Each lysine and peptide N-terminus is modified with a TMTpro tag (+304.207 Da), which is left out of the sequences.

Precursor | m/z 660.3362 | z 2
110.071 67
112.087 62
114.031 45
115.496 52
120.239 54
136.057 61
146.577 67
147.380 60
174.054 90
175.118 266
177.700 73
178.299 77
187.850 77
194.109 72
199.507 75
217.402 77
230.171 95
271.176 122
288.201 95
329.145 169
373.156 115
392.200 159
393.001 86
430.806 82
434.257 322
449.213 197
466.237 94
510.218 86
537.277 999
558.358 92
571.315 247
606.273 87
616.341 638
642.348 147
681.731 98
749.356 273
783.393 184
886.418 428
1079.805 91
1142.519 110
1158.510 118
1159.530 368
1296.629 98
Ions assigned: 110.07 is H immonium | 112.09 is R-NH3 immonium | 175.12 is y1 | 392.20 is b4++ | 434.26 is b1 | 449.21 is y3-NH3 | 466.24 is y3 | 537.28 is y4 | 571.32 is b2 | 749.36 is y6 | 783.39 is b4 | 886.42 is y7
Candidate sequences: {"EHPDAW(kyn)TR": "highly likely"}
Formula: C51[13C]7H87N15[15N]2O18
Monoisotopic mass: 1318.6591 Da
Share of listed intensity explained: 48%
Bonds covered: 5 of 7
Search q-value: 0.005
Protein: Exportin-1 (Xpo1, Q6P5F9)
Residues: 55-62
Precursor neutral mass: 1318.658 Da
Order taken from the database: P3-D4, W6-T7

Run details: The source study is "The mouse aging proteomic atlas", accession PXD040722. This sample is of Mus musculus origin. The sample: strain: C57BL/6J; genotype: wild type; mixed in run: ages 6, 15, 24 and 30 months. Proteins were cut into peptides with trypsin. The instrument in this experiment was Orbitrap Fusion Lumos.